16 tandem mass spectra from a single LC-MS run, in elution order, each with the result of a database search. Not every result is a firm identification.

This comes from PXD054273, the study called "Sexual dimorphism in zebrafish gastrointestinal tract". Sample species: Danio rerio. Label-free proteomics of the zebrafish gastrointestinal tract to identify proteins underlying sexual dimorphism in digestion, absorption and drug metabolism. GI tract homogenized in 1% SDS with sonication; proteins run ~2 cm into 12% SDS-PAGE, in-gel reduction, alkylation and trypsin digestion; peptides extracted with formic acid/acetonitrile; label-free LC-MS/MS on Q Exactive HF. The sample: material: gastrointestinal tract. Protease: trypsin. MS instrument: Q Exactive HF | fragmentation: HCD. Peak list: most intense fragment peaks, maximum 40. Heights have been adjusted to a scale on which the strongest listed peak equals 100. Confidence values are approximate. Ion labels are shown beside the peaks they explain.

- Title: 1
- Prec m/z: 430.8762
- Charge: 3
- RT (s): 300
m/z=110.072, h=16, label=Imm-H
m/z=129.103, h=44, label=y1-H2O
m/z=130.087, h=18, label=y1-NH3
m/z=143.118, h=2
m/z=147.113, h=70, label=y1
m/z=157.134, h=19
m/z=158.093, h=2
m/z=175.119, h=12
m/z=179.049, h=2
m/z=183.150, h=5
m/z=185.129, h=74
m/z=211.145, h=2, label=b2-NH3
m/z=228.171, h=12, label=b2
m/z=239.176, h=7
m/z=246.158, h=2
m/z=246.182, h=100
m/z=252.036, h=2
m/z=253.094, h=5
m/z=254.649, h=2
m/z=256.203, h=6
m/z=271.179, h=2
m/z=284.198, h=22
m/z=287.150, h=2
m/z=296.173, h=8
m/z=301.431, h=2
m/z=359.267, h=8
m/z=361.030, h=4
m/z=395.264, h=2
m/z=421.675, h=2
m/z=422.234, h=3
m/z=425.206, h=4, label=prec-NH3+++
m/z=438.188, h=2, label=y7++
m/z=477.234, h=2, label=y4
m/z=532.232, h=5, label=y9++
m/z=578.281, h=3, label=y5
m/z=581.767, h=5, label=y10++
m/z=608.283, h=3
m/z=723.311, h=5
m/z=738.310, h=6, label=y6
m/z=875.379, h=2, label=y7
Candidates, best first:
#1 KVSTHC(+57.02)TNTDK, confident
Calculated monoisotopic mass: 1289.6034 Da
Matched intensity: 39%
Cleavages seen: 7 of 10
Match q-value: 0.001

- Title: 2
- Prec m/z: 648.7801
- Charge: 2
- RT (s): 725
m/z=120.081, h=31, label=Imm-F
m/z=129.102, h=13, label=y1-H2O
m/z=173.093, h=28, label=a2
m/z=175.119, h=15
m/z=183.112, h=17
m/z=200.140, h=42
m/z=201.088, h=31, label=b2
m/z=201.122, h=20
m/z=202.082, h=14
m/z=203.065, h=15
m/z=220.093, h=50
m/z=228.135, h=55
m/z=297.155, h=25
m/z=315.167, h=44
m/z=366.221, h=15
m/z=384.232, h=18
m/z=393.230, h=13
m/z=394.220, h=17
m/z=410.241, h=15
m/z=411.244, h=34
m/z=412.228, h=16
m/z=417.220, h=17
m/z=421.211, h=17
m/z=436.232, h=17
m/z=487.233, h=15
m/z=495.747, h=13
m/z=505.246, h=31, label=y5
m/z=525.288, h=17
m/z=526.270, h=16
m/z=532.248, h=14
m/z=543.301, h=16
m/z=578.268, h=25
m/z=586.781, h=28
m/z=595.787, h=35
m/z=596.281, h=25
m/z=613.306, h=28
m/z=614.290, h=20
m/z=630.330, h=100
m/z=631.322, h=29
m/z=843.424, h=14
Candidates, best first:
#1 AETNDNFPGGM(+15.99)K, unlikely
#2 AETNDNFP(+15.99)GGMK, unlikely
The peaks do not settle the modification site.

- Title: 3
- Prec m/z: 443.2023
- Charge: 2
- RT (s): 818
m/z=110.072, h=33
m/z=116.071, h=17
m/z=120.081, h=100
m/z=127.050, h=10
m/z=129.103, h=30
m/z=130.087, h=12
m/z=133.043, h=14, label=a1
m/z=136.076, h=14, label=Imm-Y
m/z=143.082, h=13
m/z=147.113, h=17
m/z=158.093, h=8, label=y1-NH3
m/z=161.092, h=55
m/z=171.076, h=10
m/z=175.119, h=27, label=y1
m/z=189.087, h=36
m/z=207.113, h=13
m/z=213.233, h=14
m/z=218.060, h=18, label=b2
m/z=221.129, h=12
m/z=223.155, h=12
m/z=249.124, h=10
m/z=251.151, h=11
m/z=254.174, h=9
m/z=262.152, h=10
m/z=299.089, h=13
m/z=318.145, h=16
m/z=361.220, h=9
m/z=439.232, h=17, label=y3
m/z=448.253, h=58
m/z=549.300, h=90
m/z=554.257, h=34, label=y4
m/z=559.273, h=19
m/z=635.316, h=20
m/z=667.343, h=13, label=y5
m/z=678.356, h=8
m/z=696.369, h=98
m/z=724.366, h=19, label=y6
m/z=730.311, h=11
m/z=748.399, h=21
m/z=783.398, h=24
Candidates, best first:
#1 C(+57.02)GIDYTR isolated at M+1, confident
Calculated monoisotopic mass: 883.3858 Da
Matched intensity: 17%
Cleavages seen: 5 of 6
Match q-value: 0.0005

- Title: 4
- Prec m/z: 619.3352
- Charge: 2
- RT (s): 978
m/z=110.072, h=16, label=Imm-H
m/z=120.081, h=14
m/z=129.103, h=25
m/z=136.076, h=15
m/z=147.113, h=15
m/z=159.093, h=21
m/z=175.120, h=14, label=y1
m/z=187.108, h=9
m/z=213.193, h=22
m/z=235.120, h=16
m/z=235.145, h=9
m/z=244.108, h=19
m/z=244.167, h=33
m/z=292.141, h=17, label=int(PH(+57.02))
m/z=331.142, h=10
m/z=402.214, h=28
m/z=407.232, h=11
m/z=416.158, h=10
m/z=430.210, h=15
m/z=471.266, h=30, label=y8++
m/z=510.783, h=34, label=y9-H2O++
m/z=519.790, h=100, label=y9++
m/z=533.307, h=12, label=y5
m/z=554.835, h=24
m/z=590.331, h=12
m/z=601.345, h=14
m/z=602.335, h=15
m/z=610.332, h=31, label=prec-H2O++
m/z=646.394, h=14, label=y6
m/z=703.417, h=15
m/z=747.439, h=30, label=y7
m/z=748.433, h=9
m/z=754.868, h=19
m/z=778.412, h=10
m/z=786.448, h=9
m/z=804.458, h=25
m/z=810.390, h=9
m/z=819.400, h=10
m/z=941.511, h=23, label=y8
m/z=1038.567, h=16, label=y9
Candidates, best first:
#1 AGAPH(+57.02)TLSLASR, possible

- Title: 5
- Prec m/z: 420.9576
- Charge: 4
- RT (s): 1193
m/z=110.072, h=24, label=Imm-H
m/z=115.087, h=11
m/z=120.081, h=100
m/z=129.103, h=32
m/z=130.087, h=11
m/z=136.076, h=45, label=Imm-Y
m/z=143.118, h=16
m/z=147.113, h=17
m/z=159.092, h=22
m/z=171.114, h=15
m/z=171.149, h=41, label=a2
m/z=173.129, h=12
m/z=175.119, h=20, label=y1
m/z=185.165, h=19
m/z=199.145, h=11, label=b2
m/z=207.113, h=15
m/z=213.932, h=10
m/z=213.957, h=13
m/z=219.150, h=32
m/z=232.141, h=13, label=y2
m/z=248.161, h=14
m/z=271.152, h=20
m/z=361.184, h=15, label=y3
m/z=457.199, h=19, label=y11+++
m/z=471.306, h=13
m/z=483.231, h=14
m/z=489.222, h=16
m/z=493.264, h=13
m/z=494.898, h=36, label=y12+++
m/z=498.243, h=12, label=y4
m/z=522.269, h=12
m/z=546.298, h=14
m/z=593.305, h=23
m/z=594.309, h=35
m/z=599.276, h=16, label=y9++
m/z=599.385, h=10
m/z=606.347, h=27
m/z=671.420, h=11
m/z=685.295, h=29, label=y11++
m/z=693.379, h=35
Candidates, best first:
#1 VVLGDH(+57.02)DIYNHEGR, possible
#2 VVLGDHD(+57.02)IYNHEGR, unlikely
The peaks do not settle the modification site.

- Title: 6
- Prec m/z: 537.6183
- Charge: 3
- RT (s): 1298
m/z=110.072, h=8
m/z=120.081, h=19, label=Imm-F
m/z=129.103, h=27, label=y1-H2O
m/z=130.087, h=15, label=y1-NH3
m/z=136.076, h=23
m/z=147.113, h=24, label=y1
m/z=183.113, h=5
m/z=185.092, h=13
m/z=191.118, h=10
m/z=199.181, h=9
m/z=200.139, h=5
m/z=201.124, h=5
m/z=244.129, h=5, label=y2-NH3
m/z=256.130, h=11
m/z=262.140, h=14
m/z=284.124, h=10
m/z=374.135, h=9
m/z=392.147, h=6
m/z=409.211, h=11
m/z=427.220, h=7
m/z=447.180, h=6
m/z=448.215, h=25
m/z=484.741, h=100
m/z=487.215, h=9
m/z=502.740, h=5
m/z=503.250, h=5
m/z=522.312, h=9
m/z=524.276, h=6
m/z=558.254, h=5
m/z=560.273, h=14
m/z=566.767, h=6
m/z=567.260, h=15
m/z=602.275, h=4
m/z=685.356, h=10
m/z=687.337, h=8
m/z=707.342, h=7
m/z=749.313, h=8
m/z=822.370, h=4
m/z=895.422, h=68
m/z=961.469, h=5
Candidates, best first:
#1 MMGAAKASEVLLFNK isolated at M+1, unlikely
#2 AFNELK(+57.02)NTNPHLR, unlikely
#3 AFNE(+57.02)LKNTNPHLR, unlikely
#4 (+57.02)-AFNELKNTNPHLR, unlikely

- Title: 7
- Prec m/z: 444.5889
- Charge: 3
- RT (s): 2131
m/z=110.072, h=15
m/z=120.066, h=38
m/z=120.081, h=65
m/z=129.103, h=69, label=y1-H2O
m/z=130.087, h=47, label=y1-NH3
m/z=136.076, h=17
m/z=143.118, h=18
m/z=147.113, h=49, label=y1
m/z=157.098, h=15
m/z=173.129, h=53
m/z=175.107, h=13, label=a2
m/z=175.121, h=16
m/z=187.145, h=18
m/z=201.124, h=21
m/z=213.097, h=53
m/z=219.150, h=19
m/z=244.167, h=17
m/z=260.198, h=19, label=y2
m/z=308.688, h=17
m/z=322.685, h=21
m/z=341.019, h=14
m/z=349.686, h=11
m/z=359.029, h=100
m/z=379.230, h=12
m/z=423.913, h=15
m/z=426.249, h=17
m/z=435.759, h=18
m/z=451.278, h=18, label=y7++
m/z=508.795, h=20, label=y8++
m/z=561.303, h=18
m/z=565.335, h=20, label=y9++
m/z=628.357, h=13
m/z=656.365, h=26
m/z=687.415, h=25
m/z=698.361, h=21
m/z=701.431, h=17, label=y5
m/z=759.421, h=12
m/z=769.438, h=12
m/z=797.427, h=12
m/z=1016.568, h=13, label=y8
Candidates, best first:
#1 TTLDSIQK(+57.02)QLK, likely

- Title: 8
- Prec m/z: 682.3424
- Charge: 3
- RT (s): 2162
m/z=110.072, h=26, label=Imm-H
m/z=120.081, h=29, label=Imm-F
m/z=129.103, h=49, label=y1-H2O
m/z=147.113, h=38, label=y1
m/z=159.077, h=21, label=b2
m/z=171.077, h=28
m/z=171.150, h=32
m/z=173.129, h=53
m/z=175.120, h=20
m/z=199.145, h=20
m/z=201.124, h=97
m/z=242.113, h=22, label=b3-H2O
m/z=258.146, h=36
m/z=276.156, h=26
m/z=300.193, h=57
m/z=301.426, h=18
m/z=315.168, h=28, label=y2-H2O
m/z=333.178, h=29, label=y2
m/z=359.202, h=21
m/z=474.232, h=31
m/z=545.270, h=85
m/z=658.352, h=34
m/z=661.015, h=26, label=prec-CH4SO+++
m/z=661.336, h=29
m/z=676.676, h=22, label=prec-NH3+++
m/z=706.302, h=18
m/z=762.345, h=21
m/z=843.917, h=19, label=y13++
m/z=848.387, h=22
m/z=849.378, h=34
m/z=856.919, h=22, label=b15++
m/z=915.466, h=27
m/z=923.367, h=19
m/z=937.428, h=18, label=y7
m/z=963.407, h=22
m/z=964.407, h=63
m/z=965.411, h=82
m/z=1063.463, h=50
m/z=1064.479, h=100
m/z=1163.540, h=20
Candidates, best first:
#1 GTTVVRPM(+15.99)LHEFVNDE(+57.02)K, unlikely
#2 GTTVVRPM(+15.99)LHE(+57.02)FVNDEK, unlikely
#3 GTTVVRPM(+15.99)LHEFVND(+57.02)EK, unlikely
The peaks do not settle the modification site.

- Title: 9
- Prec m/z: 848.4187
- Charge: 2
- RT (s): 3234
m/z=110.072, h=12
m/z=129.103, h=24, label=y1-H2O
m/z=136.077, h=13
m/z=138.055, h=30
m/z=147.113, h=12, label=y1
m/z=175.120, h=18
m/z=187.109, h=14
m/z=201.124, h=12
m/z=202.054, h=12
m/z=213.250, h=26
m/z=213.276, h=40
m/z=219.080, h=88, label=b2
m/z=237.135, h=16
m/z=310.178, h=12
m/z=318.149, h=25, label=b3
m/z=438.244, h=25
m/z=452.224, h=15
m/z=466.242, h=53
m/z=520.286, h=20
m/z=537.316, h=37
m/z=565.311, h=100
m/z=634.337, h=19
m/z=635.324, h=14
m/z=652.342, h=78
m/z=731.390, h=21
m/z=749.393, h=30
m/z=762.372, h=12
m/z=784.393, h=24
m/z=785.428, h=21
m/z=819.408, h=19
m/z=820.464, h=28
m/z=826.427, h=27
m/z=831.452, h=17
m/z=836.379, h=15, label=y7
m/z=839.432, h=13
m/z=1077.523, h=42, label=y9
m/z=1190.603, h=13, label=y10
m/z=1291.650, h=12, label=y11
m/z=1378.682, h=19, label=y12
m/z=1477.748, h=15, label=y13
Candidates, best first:
#1 AM(+15.99)VSTILQQSDMEVK, confident
Calculated monoisotopic mass: 1694.8219 Da
Matched intensity: 25%
Cleavages seen: 7 of 14
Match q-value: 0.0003

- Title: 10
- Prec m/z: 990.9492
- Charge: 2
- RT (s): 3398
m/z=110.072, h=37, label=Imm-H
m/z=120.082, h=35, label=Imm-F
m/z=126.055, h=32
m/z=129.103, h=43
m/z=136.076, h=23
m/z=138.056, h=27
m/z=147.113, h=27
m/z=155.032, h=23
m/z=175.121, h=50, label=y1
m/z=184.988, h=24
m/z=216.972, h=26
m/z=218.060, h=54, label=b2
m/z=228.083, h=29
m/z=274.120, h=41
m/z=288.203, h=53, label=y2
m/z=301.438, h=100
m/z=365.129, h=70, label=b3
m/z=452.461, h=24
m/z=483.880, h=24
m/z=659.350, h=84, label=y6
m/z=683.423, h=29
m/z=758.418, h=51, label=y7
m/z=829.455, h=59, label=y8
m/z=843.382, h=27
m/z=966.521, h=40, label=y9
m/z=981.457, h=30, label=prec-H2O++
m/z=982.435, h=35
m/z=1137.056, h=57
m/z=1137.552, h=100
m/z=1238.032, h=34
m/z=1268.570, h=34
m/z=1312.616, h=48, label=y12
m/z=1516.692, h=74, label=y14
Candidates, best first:
#1 GC(+57.02)FVGFDC(+57.02)AHAVGNAELR isolated at M+1, confident
Calculated monoisotopic mass: 1978.8778 Da
Matched intensity: 47%
Cleavages seen: 10 of 17
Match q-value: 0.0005

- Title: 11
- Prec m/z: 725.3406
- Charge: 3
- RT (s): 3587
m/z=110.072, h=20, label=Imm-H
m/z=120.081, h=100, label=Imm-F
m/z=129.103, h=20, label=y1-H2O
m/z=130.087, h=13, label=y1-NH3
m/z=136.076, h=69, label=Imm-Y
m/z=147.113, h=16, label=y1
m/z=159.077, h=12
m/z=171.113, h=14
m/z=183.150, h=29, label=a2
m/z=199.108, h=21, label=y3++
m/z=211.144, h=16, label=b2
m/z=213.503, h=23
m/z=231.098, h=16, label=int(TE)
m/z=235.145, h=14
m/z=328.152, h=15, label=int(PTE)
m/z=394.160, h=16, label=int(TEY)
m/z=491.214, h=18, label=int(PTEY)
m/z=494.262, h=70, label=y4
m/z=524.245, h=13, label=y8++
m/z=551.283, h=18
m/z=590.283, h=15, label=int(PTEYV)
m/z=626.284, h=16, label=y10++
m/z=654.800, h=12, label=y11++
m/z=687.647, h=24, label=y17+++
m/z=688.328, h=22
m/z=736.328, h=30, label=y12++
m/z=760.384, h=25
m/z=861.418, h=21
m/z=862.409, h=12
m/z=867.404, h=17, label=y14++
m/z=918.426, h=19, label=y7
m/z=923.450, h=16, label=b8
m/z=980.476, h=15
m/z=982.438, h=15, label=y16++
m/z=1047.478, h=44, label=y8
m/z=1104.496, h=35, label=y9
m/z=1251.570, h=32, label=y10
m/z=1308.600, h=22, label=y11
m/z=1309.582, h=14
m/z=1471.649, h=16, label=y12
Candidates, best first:
#1 LPTEYVYGFGETEH(+57.02)PSYK, unlikely
#2 LPTEYVYGFGE(+57.02)TEHPSYK, unlikely
#3 LPTEYVYGFGETE(+57.02)HPSYK, unlikely
The peaks do not settle the modification site.

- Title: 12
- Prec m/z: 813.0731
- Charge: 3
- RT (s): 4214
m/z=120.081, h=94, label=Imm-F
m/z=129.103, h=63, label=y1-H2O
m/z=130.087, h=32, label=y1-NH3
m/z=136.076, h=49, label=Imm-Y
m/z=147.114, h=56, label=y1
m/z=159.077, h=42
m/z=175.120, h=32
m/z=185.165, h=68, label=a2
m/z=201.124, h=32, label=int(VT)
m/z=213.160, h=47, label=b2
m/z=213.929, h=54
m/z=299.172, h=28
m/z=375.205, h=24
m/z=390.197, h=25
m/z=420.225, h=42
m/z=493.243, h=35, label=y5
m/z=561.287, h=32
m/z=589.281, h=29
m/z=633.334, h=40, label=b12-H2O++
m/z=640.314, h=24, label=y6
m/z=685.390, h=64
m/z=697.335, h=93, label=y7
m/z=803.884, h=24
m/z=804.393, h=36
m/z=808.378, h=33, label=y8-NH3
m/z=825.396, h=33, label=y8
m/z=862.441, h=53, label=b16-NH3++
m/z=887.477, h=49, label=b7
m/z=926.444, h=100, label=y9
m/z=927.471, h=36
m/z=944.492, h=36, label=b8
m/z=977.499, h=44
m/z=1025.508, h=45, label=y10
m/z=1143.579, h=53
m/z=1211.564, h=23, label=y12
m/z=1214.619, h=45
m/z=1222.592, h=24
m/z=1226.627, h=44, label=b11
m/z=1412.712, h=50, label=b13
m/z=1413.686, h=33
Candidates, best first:
#1 VIGFH(+57.02)YLGPNAGEVTQGFGAAM(+15.99)K, likely

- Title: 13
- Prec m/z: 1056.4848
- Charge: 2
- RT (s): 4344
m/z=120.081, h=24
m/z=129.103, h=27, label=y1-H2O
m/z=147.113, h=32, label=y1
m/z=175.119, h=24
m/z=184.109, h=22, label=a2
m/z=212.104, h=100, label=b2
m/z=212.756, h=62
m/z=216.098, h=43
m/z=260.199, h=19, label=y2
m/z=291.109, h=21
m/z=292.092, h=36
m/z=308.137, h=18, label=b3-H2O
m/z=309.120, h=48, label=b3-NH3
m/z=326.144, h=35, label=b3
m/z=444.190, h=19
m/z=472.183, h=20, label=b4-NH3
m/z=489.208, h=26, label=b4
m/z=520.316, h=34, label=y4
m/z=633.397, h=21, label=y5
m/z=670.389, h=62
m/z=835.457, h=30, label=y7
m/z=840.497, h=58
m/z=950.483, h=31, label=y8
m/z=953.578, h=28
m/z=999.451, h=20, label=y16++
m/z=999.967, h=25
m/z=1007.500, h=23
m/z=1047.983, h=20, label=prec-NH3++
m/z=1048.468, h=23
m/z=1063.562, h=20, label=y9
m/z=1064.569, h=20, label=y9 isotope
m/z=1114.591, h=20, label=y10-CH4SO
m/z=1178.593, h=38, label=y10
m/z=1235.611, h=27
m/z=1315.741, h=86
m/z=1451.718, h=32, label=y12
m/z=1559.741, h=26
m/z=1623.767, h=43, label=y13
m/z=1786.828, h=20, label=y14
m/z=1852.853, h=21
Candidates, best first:
#1 NPNYD(+57.02)SWDLDSDIM(+15.99)LIK, likely

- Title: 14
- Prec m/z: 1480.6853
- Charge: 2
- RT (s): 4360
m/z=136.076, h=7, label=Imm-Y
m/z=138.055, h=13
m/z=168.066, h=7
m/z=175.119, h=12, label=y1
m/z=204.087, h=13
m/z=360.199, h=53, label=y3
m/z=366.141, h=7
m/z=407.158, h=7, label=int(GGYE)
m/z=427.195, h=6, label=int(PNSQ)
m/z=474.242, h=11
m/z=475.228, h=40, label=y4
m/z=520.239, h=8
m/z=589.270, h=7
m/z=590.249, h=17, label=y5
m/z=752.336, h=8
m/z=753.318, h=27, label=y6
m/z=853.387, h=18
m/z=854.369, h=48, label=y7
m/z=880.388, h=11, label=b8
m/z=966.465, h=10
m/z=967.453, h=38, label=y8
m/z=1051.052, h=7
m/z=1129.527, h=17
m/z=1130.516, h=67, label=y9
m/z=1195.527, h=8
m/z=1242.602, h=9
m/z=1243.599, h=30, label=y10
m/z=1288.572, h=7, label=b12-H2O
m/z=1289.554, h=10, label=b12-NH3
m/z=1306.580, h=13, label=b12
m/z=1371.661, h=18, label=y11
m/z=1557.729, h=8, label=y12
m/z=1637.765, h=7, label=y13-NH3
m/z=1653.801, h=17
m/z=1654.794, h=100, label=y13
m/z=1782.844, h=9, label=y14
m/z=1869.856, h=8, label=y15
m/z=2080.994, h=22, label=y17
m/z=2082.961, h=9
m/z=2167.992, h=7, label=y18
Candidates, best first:
#1 IIGGYEC(+57.02)SPNSQPWQIYLTYDN(+0.98)GQR, confident
Calculated monoisotopic mass: 2959.3447 Da
Matched intensity: 77%
Cleavages seen: 16 of 24

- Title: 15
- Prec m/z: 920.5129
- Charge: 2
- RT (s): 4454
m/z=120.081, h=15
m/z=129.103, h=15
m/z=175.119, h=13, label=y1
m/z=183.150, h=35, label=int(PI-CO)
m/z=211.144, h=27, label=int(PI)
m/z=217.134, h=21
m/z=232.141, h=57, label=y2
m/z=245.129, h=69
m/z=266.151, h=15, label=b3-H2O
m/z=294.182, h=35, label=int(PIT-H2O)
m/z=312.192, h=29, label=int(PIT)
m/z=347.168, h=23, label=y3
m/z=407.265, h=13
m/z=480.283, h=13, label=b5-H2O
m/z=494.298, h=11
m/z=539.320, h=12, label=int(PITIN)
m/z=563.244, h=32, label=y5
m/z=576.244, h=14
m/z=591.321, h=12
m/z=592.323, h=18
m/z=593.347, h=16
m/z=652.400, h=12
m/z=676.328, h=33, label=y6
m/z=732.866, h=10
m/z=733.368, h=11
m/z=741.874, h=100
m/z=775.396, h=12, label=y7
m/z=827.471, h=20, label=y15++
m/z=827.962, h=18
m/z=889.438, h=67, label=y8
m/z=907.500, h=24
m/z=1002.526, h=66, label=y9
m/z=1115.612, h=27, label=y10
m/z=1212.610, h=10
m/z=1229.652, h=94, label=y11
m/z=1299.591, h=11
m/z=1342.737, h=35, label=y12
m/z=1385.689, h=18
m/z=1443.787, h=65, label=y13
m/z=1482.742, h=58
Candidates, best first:
#1 VSPITINLINVLSEN(+0.98)GR, confident
Calculated monoisotopic mass: 1839.0102 Da
Matched intensity: 60%
Cleavages seen: 13 of 16
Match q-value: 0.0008

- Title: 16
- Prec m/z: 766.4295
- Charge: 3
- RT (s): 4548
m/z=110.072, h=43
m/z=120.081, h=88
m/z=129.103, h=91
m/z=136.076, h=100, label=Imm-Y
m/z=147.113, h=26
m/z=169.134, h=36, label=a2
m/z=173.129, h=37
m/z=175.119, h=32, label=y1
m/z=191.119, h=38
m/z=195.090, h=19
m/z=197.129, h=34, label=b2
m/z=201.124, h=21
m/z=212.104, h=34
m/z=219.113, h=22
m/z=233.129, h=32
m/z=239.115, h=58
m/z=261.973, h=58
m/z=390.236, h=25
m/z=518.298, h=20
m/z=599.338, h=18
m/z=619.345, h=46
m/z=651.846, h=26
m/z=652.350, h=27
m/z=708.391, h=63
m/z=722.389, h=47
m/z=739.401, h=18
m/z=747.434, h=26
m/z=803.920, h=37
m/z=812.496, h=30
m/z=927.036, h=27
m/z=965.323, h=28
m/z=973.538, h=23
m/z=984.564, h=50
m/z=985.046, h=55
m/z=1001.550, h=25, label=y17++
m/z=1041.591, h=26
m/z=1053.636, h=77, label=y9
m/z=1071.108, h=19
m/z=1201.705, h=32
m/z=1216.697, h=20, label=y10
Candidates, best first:
#1 VPVGLEDVSK(+57.02)YPDLVVELLR, unlikely
#2 VPVGLED(+57.02)VSKYPDLVVELLR, unlikely
#3 VPVGLE(+57.02)DVSKYPDLVVELLR, unlikely
The peaks do not settle the modification site.